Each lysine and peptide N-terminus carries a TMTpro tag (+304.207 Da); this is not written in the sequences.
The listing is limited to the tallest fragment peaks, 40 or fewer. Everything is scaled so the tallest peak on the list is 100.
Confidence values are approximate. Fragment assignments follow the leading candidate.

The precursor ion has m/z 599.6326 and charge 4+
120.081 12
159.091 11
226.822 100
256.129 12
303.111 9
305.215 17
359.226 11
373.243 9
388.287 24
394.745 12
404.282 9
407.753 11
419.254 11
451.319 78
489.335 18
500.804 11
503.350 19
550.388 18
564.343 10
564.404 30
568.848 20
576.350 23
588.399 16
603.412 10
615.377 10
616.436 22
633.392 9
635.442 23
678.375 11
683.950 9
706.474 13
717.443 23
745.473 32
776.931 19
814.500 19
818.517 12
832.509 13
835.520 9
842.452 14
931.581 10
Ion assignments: y1+ at 451.32; y2+ at 550.39; y5+ at 835.52; y7++ at 683.95; b2+ at 489.34; b3+ at 588.40; b4+ at 717.44; int. GLK at 603.41; intact tag at 305.22
Candidates: {"AIVEAAGLKVGDIVK": "secure"}
PTMs: only the fixed ones; Elemental formula: C91[13C]21H194N20[15N]6O29; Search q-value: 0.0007; Measured neutral mass: 2394.501 Da

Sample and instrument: The peptides result from digestion with trypsin. Measured on Orbitrap Fusion Lumos.